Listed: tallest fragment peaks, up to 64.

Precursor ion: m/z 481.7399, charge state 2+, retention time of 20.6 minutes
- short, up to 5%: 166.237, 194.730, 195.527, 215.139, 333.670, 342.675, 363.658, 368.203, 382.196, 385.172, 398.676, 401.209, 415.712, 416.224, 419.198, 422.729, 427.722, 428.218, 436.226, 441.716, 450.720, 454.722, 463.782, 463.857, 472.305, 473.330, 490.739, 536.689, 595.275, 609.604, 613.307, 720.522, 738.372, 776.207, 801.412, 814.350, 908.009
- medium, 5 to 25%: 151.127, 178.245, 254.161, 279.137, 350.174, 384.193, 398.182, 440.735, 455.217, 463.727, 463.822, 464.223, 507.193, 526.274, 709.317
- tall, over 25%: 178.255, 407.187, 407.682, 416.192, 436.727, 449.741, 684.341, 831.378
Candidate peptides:
* RPNGTSAM[Oxidation]L: 99%
Calculated monoisotopic mass: 961.4651 Da | Share of listed intensity explained: 60% | Bond coverage: 6 of 8 | Organism: Homo sapiens
Assigned peaks:
| m/z | ion |
|---|---|
| 215.139 | y2-CH4SO |
| 254.161 | b2 |
| 279.137 | y2 |
| 333.670 | b7-H2O^2+ |
| 342.675 | b7^2+ |
| 350.174 | y3 |
| 368.203 | b3 |
| 407.187 | b8-H2O^2+ |
| 407.682 | b8-NH3^2+ |
| 416.192 | b8^2+ |
| 419.198 | y4-H2O |
| 449.741 | precursor-CH4SO^2+ |
| 526.274 | b5 |
| 595.275 | y6 |
| 613.307 | b6 |
| 684.341 | b7 |
| 709.317 | y7 |
| 814.350 | b8-NH3 |
| 831.378 | b8 |

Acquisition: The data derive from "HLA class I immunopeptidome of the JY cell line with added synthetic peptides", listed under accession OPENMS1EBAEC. This one is from Homo sapiens. HLA class I immunopeptidome of the JY cell line was measured with synthetic tumor-associated peptides (TUMAPs) spiked in at different amounts. The design is a dilution series of the added peptides with triplicate runs per level. Sample details: strain: JY cell line. Data were acquired on peptides that had not been treated with a protease. Fragment ions were generated by CID.